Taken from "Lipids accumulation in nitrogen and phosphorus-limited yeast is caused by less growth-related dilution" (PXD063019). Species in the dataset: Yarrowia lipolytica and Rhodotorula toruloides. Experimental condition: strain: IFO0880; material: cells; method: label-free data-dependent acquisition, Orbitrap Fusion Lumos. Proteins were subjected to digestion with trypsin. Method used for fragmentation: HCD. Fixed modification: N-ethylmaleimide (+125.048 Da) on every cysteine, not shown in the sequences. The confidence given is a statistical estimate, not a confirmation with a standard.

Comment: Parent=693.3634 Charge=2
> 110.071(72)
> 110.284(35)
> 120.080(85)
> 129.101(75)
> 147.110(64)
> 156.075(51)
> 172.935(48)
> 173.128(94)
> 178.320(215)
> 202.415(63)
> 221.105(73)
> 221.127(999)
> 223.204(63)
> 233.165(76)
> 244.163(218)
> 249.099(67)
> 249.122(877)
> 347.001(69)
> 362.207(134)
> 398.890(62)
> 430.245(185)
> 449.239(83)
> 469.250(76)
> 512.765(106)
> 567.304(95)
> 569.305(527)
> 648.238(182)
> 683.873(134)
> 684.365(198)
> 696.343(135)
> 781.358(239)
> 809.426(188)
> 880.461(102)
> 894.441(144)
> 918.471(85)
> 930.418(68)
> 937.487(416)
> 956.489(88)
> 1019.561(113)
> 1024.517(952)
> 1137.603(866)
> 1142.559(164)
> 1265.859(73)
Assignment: TFLSGALEHWPK, 99%
Molecular formula: C66H96N16O17 | Share of listed intensity explained: 77% | Bonds covered: 10 of 11
Fragment annotation: 110.07 (imm. H), 120.08 (imm. F), 129.10 (y1-H2O+), 147.11 (y1+), 221.13 (a2+), 244.16 (y2+), 249.12 (b2+), 362.21 (b3+), 430.25 (y3+), 449.24 (b4+), 469.25 (y8++), 512.77 (y9++), 567.30 (y4+), 569.31 (y10++), 684.37 (precursor-H2O++), 696.34 (y5+), 809.43 (y6+), 880.46 (y7+), 937.49 (y8+), 956.49 (b9+), 1024.52 (y9+), 1137.60 (y10+), 1142.56 (b10+)